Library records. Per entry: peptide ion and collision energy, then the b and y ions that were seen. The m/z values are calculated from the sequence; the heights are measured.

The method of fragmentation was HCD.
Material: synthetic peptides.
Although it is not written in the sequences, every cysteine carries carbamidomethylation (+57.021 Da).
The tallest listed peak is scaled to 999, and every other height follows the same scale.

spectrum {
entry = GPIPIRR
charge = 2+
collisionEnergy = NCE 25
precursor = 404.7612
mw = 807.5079
Product m/z | Abundance | Ion
155.081 | 685 | b2
175.119 | 355 | y1
268.166 | 170 | b3
271.182 | 815 | y4++
327.724 | 44 | y5++
331.220 | 15 | y2
365.218 | 9 | b4
376.250 | 46 | y6++
444.304 | 43 | y3
541.357 | 999 | y4
634.404 | 215 | b6
654.441 | 77 | y5
}

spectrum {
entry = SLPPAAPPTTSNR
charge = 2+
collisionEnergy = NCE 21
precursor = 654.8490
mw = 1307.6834
Product m/z | Abundance | Ion
201.123 | 8 | b2
298.176 | 13 | b3
386.701 | 2 | y7++
466.266 | 3 | b5
506.265 | 3 | y10++
537.303 | 43 | b6
554.791 | 999 | y11++
772.395 | 58 | y7
843.432 | 7 | y8
914.469 | 2 | y9
1011.522 | 42 | y10
1108.575 | 12 | y11
}

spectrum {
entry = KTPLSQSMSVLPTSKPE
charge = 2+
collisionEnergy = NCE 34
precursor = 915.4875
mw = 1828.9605
Product m/z | Abundance | Ion
148.060 | 104 | y1
230.150 | 83 | b2
245.113 | 999 | y2
373.208 | 125 | y3
460.240 | 59 | y4
527.319 | 162 | b5
658.341 | 385 | y6
771.425 | 97 | y7
793.435 | 69 | b15++
800.916 | 97 | y15++
873.450 | 49 | b8
960.482 | 55 | b9
1059.550 | 170 | b10
1088.566 | 44 | y10
1172.634 | 299 | b11
1390.688 | 53 | y13
}

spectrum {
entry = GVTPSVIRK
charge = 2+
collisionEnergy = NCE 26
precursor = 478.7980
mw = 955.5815
Product m/z | Abundance | Ion
147.113 | 61 | y1
157.097 | 211 | b2
258.145 | 268 | b3
301.703 | 15 | y5++
303.214 | 15 | y2
350.229 | 904 | y6++
400.753 | 801 | y7++
405.745 | 15 | b8++
416.298 | 36 | y3
450.287 | 6 | y8++
515.366 | 33 | y4
541.298 | 13 | b6
602.398 | 111 | y5
654.382 | 10 | b7
699.451 | 999 | y6
800.499 | 205 | y7
810.483 | 58 | b8
}

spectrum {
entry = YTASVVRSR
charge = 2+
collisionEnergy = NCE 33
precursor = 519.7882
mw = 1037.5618
Product m/z | Abundance | Ion
175.119 | 999 | y1
265.118 | 212 | b2
387.733 | 270 | y7++
438.257 | 296 | y8++
864.457 | 167 | b8
}